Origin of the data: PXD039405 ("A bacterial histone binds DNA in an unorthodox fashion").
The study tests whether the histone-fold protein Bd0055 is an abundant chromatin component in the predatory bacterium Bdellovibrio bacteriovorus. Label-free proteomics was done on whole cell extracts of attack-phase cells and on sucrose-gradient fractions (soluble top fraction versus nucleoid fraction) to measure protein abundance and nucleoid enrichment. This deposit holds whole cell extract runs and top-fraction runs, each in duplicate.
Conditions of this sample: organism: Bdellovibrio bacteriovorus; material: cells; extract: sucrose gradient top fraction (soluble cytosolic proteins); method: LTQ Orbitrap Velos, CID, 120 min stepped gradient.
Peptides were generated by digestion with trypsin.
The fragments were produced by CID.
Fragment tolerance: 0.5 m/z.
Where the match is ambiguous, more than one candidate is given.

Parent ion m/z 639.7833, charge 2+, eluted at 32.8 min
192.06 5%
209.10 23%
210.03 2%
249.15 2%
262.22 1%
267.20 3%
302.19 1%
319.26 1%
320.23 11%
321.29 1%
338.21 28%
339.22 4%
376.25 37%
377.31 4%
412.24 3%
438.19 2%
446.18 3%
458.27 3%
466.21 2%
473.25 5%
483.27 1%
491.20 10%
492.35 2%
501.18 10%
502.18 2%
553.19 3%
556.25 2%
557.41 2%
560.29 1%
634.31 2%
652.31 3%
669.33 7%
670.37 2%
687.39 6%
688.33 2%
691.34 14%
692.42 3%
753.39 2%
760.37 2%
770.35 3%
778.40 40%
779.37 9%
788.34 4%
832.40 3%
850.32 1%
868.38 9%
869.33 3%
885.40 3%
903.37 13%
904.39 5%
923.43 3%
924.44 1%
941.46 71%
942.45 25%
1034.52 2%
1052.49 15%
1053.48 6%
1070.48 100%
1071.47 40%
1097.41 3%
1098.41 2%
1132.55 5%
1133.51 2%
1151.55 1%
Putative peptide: AHEYSVTDGGDK (almost certain, 99%)
Modifications: none
Protein match: Oligopeptidase B (B9G79_03490, A0A1Z3N5E9)
Taxon: Bdellovibrio bacteriovorus
Residues whose order the peaks leave open: A1-H2, G9-D11
Explained peaks:
y4	376.25
y5	491.20
y7	691.34
y8	778.40
y9	941.46
y10	1070.48
b2	209.10
b3	338.21
b4	501.18
b6	687.39
b7	788.34
b8	903.37
b11	1132.55
y9-18	923.43
y10-18	1052.49
b2-17	192.06
b3-18	320.23
b4-18	483.27
b6-18	669.33
b7-18	770.35
b8-18	885.40
y4 isotope	377.31
y5 isotope	492.35
b4 isotope	502.18
b6-18 isotope	670.37
b6 isotope	688.33
y7 isotope	692.42
y8 isotope	779.37
b8 isotope	904.39
y10 isotope	1071.47
b11 isotope	1133.51